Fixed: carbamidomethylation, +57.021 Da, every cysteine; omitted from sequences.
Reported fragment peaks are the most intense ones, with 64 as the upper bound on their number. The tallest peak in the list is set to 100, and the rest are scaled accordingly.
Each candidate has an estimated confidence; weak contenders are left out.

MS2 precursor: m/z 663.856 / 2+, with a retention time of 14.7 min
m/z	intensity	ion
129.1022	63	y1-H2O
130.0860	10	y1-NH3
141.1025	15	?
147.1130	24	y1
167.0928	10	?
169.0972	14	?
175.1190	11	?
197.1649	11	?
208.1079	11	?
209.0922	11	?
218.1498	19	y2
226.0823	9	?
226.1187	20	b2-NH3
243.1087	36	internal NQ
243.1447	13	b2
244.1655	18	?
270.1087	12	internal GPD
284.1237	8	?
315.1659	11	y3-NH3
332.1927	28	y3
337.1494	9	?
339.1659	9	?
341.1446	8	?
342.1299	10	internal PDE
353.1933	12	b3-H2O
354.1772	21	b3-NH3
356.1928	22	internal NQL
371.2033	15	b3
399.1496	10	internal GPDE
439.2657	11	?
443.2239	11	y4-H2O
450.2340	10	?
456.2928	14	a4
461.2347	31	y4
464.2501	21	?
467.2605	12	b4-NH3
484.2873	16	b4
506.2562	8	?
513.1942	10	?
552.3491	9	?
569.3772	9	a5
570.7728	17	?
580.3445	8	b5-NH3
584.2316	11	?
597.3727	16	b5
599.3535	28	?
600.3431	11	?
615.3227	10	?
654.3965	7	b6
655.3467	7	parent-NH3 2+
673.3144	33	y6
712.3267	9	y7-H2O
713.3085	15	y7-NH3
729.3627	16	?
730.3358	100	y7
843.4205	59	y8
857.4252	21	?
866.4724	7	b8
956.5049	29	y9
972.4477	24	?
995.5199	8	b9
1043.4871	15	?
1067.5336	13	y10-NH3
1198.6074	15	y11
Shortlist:
1. KNQLLGPDENAK | 0.99
Modified residues: none; Molecular formula: C56H95N17O20; Calculated monoisotopic mass: 1325.6939 Da; Source protein: Tyrosine-protein phosphatase non-receptor type 6 (PTPN6, P29350); Protein positions: 308-319

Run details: This sample is of Homo sapiens origin. Conditions of this sample: clinical group: histologically normal; time: adult; material: monocytes; extract: basic reversed-phase peptide fractionation; method: basic reversed-phase fractionation, LTQ Orbitrap Elite; fraction: 26. Fragmentation was carried out by HCD.